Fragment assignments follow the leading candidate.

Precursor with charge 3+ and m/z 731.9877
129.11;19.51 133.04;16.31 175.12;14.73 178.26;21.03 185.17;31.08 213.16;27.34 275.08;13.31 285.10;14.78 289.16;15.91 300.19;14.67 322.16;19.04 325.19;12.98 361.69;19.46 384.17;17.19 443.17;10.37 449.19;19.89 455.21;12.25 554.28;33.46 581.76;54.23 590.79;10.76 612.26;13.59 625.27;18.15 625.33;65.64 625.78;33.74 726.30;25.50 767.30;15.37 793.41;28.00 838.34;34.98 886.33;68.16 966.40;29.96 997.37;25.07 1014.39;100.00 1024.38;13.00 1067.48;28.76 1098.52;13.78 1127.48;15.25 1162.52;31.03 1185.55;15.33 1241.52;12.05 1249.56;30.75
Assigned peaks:
- y1, 175.12
- y2, 289.16
- y3, 449.19
- y4, 612.26
- y5, 726.30
- y6, 886.33
- y7, 1014.39
- y8, 1127.48
- y9, 1241.52
- b2, 285.10
- b3, 384.17
- b4, 455.21
- b5, 554.28
- b7^2+, 361.69
- b8, 793.41
- b10, 1067.48
- b11^2+, 590.79
- y7-NH3, 997.37
- internal-C[Carbamidomethyl]N, 275.08
- internal-PAC[Carbamidomethyl]N, 443.17
- C(cam) immonium, 133.04
Assignment: M[Oxidation]HVAVAPAC[Carbamidomethyl]NIQC[Carbamidomethyl]NYC[Carbamidomethyl]NR (99%)
Mods: oxidation on M1, carbamidomethylation on C9, carbamidomethylation on C13 and carbamidomethylation on C16
Chemical formula: C88H140N30O28S4
Calculated monoisotopic mass: 2192.9336 Da
Bond coverage: 15 of 17
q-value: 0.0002
Protein match: FeMo cofactor biosynthesis protein NifB (RHE_PD00229, Q8KLB8)
Location: 68-85
Observed mass: 2192.941 Da
Order not fixed by the main ion series: M1-H2, A6-P7
Likely also present: IVSPVQANESDM[Oxidation]R (2+), giving b2 213.16, b3 300.19, y2 322.16, y6 767.30, y7 838.34, y8 966.40, y10 1162.52, y11 1249.56

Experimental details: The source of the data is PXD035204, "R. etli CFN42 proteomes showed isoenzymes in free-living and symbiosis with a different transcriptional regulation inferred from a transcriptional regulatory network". The analysed material came from Rhizobium etli CFN 42. Recorded for this sample: strain: CFN42; material: bacteroids from root nodules; setting: symbiosis with Phaseolus vulgaris; time: 18 days post-inoculation. Proteolytic enzyme: trypsin. Recorded with HCD fragmentation (instrument: LTQ).